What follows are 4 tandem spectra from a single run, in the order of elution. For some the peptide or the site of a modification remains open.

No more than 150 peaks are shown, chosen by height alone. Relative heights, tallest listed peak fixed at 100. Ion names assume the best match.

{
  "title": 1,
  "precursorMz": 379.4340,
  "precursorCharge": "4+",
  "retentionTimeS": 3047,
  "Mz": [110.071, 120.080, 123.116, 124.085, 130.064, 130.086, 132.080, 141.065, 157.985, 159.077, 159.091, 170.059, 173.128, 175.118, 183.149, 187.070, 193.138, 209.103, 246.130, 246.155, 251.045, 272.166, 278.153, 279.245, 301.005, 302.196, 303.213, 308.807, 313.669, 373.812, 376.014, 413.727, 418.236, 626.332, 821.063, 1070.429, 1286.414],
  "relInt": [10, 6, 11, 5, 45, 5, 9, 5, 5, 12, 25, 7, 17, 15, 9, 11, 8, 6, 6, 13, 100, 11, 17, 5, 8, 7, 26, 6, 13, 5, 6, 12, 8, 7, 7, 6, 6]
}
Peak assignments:
* 110.071 = immonium H
* 159.077 = a2
* 159.091 = immonium W
* 175.118 = y1
* 187.070 = b2
* 278.153 = y4(2+)
* 303.213 = y2
* 313.669 = y5(2+)
* 413.727 = y7(2+)
* 418.236 = y3
* 626.332 = y5
Top candidate: DAEWWSLAHDKR selected as M+1
Posterior probability: 99%
Other contenders: nothing close
PTMs: none; Cleavages seen: 7 of 11; Order not fixed by the main ion series: D1-A2, E3-W5, S6-L7

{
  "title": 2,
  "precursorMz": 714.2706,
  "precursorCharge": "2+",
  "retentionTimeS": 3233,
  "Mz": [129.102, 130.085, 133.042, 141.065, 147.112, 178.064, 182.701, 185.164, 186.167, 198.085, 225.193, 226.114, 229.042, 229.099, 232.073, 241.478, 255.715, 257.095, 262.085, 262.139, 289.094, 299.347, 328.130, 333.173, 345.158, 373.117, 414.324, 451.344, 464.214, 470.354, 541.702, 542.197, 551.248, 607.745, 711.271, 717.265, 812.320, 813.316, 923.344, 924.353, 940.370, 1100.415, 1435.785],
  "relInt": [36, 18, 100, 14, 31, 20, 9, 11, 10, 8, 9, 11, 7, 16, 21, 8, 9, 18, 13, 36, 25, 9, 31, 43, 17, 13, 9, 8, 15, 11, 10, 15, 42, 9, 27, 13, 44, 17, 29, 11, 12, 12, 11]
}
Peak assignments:
* 129.102 = y1-18
* 130.085 = y1-17
* 133.042 = immonium C(cam)
* 147.112 = y1
* 229.099 = a2
* 232.073 = int(AC(+57.02))
* 257.095 = b2
* 262.085 = int(TC(+57.02))
* 262.139 = y2
* 289.094 = int(C(+57.02)Q)
* 328.130 = b3
* 333.173 = y3
* 345.158 = int(LAC(+57.02))
* 464.214 = y4
* 541.702 = y9-18(2+)
* 542.197 = y9-17(2+)
* 551.248 = y5
* 711.271 = y6
* 717.265 = b6
* 812.320 = y7
* 813.316 = y7 iso1
* 923.344 = y8-17
* 924.353 = y8-17 iso1
* 940.370 = y8
* 1100.415 = y9
Top candidate: C(+39.99)LAC(+57.02)QTC(+57.02)SMADK
Posterior probability: 75%
Other contenders: nothing close

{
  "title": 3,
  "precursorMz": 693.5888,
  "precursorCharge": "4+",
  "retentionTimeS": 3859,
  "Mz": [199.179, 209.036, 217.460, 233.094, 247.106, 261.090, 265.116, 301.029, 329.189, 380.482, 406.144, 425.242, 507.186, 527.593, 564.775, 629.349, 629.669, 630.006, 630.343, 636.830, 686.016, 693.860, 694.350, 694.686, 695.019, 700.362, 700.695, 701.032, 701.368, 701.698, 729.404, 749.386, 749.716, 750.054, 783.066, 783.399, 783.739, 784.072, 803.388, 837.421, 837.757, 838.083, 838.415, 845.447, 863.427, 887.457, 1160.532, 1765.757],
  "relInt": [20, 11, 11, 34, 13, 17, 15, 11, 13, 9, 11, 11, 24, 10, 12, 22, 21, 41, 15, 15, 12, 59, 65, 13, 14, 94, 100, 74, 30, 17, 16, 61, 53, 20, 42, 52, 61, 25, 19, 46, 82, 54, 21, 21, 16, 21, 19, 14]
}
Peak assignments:
* 233.094 = a2
* 247.106 = int(YT-18)
* 261.090 = b2
* 265.116 = int(YT)
* 406.144 = b3-18
* 507.186 = b4-18
* 629.349 = y12(2+)
* 629.669 = y18(3+)
* 630.006 = y18(3+) iso1
* 630.343 = y18(3+) iso2
* 700.362 = y20(3+)
* 700.695 = y20(3+) iso1
* 701.032 = y20(3+) iso2
* 701.368 = y20(3+) iso3
* 729.404 = y14(2+)
* 749.386 = y21(3+)
* 749.716 = y21(3+) iso1
* 750.054 = y21(3+) iso2
* 783.066 = y22(3+)
* 783.399 = y22(3+) iso1
* 783.739 = y22(3+) iso2
* 784.072 = y22(3+) iso3
* 837.421 = y23(3+)
* 837.757 = y23(3+) iso1
* 887.457 = y9
Top candidate: EMYTFPDRDGTSLTLRPEGTAGTVR selected as M+1
Posterior probability: 90%
Other contenders: nothing close
PTMs: none; Cleavages seen: 8 of 24; Order not fixed by the main ion series: E1-M2, P6-D7, R8-T11, S12-L13, T14-R16, P17-R25

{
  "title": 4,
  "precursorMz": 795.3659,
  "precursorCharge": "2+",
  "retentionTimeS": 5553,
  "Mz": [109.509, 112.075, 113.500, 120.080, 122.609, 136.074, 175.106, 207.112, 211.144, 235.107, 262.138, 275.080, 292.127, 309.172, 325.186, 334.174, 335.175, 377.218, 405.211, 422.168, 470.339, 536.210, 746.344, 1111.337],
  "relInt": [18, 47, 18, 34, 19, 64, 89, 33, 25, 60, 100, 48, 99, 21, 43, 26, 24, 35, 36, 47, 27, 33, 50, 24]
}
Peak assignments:
* 120.080 = immonium F
* 136.074 = immonium Y
* 175.106 = y1
* 207.112 = a2
* 211.144 = int(PL)
* 235.107 = b2
* 262.138 = y2
* 275.080 = int(NC(+57.02))
* 292.127 = b3
* 325.186 = int(PLN)
* 334.174 = int(YGL)
* 377.218 = a4
* 405.211 = b4
* 422.168 = y3
* 536.210 = y4
* 746.344 = y6
Top candidate: AYGLYFEPLNC(+57.02)SK(+27.99)
Posterior probability: 90%
Other contenders: nothing close
PTMs: carbamidomethylation on C11 and formylation on K13; Cleavages seen: 8 of 12; Order not fixed by the main ion series: A1-Y2, Y5-E7, P8-L9

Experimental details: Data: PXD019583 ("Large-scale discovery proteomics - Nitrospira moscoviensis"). The material is from Nitrospira moscoviensis. Sample details: run type: fraction series; strain: M-1; genome: NZ_CP011801.1; material: cells; medium: NOB mineral salts medium with nitrite; setting: membrane bioreactor, steady state; extract: soluble protein fraction, high pH reversed-phase fractionated; fraction: high pH fraction 5. The protease used was trypsin. The peptides were measured on Q Exactive.